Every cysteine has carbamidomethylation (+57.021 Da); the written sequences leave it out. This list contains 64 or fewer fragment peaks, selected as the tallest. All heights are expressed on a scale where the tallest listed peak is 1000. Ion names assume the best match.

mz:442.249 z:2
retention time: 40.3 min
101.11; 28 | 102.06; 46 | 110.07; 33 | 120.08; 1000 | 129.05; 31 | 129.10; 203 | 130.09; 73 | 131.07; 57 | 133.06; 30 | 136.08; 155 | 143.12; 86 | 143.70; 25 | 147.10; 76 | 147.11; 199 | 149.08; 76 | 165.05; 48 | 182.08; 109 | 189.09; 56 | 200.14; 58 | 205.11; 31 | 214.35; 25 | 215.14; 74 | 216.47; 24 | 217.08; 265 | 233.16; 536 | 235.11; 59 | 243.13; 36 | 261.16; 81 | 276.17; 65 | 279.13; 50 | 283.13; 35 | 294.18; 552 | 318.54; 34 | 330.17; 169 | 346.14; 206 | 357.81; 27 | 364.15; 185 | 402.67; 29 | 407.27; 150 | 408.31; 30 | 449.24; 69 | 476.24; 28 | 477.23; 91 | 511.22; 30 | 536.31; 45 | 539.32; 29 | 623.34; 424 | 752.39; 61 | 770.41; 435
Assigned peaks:
101.11: immonium K
102.06: immonium E
120.08: immonium F
129.10: y1-H2O
130.09: y1-NH3
147.11: y1
189.09: int SE-CO
215.14: int EI-CO
217.08: int SE
233.16: a2
235.11: int FS
243.13: int EI
261.16: b2
276.17: y2-H2O
294.18: y2
330.17: int SEI
346.14: int FSE-H2O
364.15: int FSE
407.27: y3
449.24: a4
477.23: b4
536.31: y4
623.34: y5
752.39: y6-H2O
770.41: y6
Candidates, best first: {"IFSEIFK": 0.99}
Mods: none
Chemical formula: C44H66N8O11
Calculated mass: 882.4851 Da
Explained intensity: 82%
Precursor neutral mass: 882.483 Da

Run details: Peptides were generated by digestion with trypsin. For these measurements the instrument was Q Exactive HF and fragmentation was done by HCD.